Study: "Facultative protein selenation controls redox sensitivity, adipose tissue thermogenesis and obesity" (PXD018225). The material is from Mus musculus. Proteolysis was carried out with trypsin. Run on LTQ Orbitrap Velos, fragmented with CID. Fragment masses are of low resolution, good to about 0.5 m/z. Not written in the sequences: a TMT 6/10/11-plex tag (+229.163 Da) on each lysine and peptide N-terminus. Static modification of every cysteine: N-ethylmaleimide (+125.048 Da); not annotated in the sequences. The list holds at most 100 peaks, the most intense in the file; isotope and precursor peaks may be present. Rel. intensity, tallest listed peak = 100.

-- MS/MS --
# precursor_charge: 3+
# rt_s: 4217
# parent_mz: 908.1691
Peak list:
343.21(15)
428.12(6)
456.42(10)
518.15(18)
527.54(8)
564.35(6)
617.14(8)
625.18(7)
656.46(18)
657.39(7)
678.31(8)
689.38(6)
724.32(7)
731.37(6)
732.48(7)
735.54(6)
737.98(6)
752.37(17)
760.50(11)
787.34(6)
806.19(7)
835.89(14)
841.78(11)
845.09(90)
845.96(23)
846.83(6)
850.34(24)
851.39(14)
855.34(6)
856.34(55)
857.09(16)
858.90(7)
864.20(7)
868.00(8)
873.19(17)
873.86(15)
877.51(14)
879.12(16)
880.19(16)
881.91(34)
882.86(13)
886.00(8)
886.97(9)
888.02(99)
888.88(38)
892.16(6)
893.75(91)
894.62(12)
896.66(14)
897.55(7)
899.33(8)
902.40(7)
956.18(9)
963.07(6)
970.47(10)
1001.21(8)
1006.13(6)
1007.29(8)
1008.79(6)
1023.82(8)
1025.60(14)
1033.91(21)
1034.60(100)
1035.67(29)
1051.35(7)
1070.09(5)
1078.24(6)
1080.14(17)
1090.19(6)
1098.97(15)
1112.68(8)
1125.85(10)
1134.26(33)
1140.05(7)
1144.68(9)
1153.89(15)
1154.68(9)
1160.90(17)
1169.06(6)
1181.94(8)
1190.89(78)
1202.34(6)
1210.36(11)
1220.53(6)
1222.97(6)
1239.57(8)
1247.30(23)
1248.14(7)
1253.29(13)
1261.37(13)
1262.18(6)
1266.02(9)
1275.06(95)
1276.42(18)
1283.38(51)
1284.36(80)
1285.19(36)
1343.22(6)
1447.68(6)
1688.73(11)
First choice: IIAEGANGPTTPEADKIFLER and a sodium ion in place of a proton (+21.982 Da), position not fixed by the fragments
Confidence: fairly confident
Protein's organism: Mus musculus | Precursor neutral mass: 2721.485 Da
Annotation: y4 at 564.35, y6 at 1034.60, y6^2 at 518.15, y8 at 1220.53, y13^2 at 873.86, y18^2 at 1098.97, y19^2 at 1134.26, y20^2 at 1190.89, b1 at 343.21, b2 at 456.42, b3 at 527.54, b4 at 678.31, b5 at 735.54, b13^2 at 752.37, b14^2 at 787.34, b15 at 1688.73, b15^2 at 845.09, b16^2 at 1023.82, b17^2 at 1080.14, b18^2 at 1153.89, b19^2 at 1210.36, b20^2 at 1275.06, b15-18^2 at 835.89, b18-18^2 at 1144.68, y6+i at 1035.67